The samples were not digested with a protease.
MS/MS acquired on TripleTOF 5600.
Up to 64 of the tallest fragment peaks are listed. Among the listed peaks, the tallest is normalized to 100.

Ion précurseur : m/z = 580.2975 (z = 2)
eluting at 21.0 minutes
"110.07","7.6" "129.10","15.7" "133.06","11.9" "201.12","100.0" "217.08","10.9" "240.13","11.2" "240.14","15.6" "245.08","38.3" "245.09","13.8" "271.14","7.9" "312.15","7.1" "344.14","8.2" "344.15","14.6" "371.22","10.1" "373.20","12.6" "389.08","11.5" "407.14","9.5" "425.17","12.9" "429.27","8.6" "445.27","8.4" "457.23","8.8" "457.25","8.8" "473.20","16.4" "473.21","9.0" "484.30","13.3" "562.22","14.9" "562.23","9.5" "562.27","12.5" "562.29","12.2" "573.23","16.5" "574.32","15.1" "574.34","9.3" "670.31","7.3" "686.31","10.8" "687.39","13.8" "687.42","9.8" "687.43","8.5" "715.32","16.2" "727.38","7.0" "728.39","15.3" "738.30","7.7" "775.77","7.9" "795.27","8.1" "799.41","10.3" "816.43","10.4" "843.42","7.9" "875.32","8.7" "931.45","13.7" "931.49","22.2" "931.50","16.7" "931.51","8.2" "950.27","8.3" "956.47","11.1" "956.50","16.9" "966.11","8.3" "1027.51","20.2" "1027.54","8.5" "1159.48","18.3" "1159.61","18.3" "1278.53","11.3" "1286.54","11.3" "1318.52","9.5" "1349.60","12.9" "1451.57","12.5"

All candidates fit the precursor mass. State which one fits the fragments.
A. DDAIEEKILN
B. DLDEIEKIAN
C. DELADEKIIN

Answer: B
Ion types: b and y; matched: 2 for A, 11 for B and 3 for C.

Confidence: very high, 99%
Fragment ions: 133.06 y1 | 201.12 a2 | 344.14 b3 | 445.27 y4 | 457.23 y8-18(2+) | 473.20 b4 | 574.32 y5 | 687.42 y6 | 715.32 b6 | 799.41 y7-17 | 816.43 y7 | 843.42 b7 | 931.49 y8 | 956.50 b8 | 1027.54 b9